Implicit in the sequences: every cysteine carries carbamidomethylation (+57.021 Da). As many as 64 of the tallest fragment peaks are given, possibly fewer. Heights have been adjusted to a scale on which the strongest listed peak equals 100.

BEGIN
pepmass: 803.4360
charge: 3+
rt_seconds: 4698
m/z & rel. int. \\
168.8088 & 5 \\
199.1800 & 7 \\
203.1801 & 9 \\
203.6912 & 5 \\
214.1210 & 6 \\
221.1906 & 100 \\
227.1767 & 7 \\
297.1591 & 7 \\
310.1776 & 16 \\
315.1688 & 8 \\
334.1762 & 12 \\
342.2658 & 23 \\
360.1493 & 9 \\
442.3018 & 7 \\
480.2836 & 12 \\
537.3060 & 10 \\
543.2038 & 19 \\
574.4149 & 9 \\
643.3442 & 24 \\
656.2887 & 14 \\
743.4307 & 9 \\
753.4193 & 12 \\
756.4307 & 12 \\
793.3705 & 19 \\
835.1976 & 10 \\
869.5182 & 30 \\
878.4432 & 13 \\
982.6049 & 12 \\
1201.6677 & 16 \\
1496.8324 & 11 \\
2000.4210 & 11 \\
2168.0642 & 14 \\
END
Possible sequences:
  VNTLTELPSNEDLLILYGLYK - 90%
Modified residues: none
Cleavages seen: 8 of 20
Protein: Acyl-CoA-binding domain-containing protein 6 (ACBP6, P57752)
Location: 14-34
Order not fixed by the main ion series: V1-N2, L4-L13, G18-L19, Y20-K21
Peak assignments: 214.1210 [b2] | 297.1591 [b3-H2O] | 310.1776 [y2] | 315.1688 [b3] | 334.1762 [internal LYG] | 480.2836 [y4] | 543.2038 [internal PSNED] | 643.3442 [y5] | 656.2887 [internal PSNEDL] | 753.4193 [b7-H2O] | 756.4307 [y6] | 869.5182 [y7] | 982.6049 [y8]

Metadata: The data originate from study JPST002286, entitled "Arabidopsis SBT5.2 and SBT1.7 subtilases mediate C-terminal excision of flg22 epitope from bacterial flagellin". Experimental condition: organism: Arabidopsis thaliana; strain: Columbia; material: submerged culture medium; genotype: wild type; medium: B5 liquid medium with 1% sucrose; extract: Lys-C/trypsin digest. The peptides come from proteins digested with trypsin. Note that the data were acquired on Q Exactive with HCD fragmentation.